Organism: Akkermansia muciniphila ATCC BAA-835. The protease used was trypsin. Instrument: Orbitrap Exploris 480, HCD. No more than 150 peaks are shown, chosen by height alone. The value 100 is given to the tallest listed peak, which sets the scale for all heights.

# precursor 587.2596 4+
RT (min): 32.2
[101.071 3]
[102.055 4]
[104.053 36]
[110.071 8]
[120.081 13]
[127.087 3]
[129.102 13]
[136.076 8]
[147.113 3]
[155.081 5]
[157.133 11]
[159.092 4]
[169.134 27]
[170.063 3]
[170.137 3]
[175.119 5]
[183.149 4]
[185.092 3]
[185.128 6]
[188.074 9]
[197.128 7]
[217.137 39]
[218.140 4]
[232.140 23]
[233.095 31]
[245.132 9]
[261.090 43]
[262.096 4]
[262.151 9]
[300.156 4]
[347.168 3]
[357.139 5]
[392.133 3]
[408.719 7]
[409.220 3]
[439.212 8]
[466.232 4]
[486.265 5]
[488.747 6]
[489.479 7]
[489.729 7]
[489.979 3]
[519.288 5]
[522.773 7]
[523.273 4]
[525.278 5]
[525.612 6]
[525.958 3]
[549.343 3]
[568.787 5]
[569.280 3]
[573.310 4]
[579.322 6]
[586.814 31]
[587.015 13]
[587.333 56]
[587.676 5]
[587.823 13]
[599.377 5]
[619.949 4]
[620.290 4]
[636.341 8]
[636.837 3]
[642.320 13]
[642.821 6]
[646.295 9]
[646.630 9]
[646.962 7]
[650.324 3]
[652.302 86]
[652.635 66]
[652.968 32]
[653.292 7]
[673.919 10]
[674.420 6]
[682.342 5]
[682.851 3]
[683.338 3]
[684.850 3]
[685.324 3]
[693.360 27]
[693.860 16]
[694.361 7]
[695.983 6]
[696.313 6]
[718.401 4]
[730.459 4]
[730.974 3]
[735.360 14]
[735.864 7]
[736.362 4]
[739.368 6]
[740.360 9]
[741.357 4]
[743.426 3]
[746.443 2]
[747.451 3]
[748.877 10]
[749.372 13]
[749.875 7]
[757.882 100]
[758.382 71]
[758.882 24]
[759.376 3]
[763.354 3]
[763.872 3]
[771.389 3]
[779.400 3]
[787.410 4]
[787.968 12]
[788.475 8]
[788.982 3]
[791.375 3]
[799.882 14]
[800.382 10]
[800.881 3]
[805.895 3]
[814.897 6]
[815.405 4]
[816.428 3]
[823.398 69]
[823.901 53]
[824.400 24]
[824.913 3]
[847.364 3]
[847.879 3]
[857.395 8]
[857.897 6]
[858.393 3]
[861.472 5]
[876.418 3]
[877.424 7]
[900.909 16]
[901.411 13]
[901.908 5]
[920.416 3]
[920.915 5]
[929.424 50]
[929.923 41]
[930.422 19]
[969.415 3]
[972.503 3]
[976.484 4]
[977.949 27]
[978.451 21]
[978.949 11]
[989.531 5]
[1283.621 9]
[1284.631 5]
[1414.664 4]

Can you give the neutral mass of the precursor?
The calculation (m/z − 1.00728) × 4 returns 2345.009 Da.

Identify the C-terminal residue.
Arginine, written R.

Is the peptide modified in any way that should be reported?
No modifications to list.

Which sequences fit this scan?
MEMPGSDEWFMRQAMKESR
Assignment confidence: secure, 99%
Close rivals: nothing close

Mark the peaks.
imm. Q	101.071
imm. E	102.055
imm. M	104.053
imm. F	120.081
imm. W	159.092
y(1)	175.119
a(2)	233.095
b(2)	261.090
b(2) isotope	262.096
y(2)	262.151
internal PGSD	357.139
b(3)	392.133
y(16)^4+	489.479
y(16)^4+ isotope	489.729
y(16)^4+ 2nd isotope	489.979
y(4)	519.288
y(9)^2+	568.787
y(15)^3+	619.949
y(10)^2+	642.320
y(10)^2+ isotope	642.821
y(5)	650.324
y(16)^3+	652.302
y(16)^3+ isotope	652.635
y(16)^3+ 2nd isotope	652.968
y(17)^3+	695.983
y(17)^3+ isotope	696.313
y(11)^2+	735.360
y(11)^2+ isotope	735.864
y(11)^2+ 2nd isotope	736.362
y(12)-17^2+	791.375
y(12)^2+	799.882
y(12)^2+ isotope	800.382
y(12)^2+ 2nd isotope	800.881
y(13)^2+	857.395
y(13)^2+ isotope	857.897
y(13)^2+ 2nd isotope	858.393
y(14)^2+	900.909
y(14)^2+ isotope	901.411
y(14)^2+ 2nd isotope	901.908
y(15)-18^2+	920.416
y(15)-17^2+	920.915
y(15)^2+	929.424
y(15)^2+ isotope	929.923
y(15)^2+ 2nd isotope	930.422
b(16)-18^2+	969.415
y(16)^2+	977.949
y(16)^2+ isotope	978.451
y(16)^2+ 2nd isotope	978.949